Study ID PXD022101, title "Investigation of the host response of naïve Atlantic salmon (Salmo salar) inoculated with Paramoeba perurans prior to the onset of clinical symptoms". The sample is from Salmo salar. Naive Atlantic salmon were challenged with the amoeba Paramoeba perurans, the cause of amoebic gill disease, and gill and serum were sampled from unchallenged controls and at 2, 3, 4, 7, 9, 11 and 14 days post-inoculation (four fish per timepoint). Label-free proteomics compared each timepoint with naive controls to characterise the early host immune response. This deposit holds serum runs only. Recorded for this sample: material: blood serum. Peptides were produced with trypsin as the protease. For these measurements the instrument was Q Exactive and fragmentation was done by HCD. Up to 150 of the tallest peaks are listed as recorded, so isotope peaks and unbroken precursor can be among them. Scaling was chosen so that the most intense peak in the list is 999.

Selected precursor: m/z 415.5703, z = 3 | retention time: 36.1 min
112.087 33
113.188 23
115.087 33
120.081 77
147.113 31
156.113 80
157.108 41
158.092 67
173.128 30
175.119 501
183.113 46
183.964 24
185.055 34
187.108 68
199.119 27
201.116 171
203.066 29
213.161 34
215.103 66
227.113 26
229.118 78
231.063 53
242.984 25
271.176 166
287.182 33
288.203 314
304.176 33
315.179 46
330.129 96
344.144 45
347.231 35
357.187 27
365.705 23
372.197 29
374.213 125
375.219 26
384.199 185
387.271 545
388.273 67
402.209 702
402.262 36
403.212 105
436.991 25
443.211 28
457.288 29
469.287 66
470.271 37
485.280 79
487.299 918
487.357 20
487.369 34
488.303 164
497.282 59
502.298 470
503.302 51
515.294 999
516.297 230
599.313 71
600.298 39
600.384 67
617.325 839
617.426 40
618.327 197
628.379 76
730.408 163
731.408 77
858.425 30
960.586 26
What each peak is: y1 +R 175.119, y2 +L 288.203, y3 +V 387.271, y4 +D 502.298, y5 +D 617.325, y6 +L 730.408, y6++ 365.705, b3 +RSA 315.179, b3++ 158.092, b4 +S 402.209, b5 +I 515.294, b6 +L 628.379, b8 +DD 858.425, y1-H2O 157.108, y2-NH3 271.176, y5-H2O 599.313, y5-NH3 600.298, b2-NH3 227.113, b4-H2O 384.199, b5-H2O 497.282, a3 287.182, a4 374.213, a5 487.299, a6 600.384, int. DV-CO 187.108, int. DD-CO 203.066, int. VL 213.161, int. DV 215.103, int. LD 229.118, int. DD 231.063, int. DDV 330.129, int. LDD 344.144, int. LDDV 443.211, imm(R-NH3) 112.087, a4 iso1 375.219, y3 iso1 388.273, b4 iso1 403.212, a5 iso1 488.303, y4 iso1 503.302, b5 iso1 516.297, y5 iso1 618.327, y6 iso1 731.408
Matches: {"RSASILDDVLR": 0.99}
Chemical formula: C52H93N17O18
Calculated monoisotopic mass: 1243.6884 Da
Error: +0.5 ppm
Intensity explained: 88%
Bond coverage: 8 of 10
Neutral mass: 1243.689 Da